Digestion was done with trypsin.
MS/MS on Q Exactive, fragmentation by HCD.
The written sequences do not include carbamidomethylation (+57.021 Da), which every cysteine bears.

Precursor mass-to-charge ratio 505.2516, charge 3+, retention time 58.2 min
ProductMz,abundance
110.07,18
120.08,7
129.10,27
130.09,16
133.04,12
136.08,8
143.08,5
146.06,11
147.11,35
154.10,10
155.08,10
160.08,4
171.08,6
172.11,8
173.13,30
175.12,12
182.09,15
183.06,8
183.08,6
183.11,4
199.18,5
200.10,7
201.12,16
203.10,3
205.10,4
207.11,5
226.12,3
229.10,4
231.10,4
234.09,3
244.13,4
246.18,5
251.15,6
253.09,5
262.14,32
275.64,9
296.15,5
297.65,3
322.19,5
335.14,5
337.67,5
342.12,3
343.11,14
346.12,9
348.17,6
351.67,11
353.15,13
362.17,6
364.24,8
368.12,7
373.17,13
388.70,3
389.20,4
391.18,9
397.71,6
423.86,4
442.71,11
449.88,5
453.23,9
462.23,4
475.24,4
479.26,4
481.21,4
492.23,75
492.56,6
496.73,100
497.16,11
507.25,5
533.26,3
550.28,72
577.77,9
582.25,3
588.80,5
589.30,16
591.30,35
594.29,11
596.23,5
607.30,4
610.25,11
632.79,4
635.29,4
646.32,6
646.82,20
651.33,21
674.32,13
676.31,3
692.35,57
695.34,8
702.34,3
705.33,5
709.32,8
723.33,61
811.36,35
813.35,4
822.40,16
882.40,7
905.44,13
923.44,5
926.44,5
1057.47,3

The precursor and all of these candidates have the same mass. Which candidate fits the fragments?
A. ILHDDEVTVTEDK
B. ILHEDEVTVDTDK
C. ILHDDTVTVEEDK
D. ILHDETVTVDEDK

Answer A: ILHDDEVTVTEDK. Matched b and y ions by option: 16 for A, 4 for B, 10 for C and 5 for D.

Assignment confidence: firm
Identified fragments:
110.07 → imm H
129.10 → y1-H2O
130.09 → y1-NH3
147.11 → y1
199.18 → a2
244.13 → y2-H2O
262.14 → y2
296.15 → y5(2+)
297.65 → b5(2+)
337.67 → y6-H2O(2+)
346.12 → internal-TED
362.17 → b6(2+)
364.24 → b3
368.12 → internal-HDD
373.17 → y3-H2O
391.18 → y3
453.23 → b8-H2O(2+)
462.23 → b8(2+)
479.26 → b4
481.21 → internal-LHDD
492.23 → y4
497.16 → internal-HDDE
591.30 → y5
594.29 → b5
635.29 → y11-H2O(2+)
692.35 → y6
695.34 → a6
705.33 → b6-H2O
723.33 → b6
822.40 → b7
905.44 → b8-H2O
923.44 → b8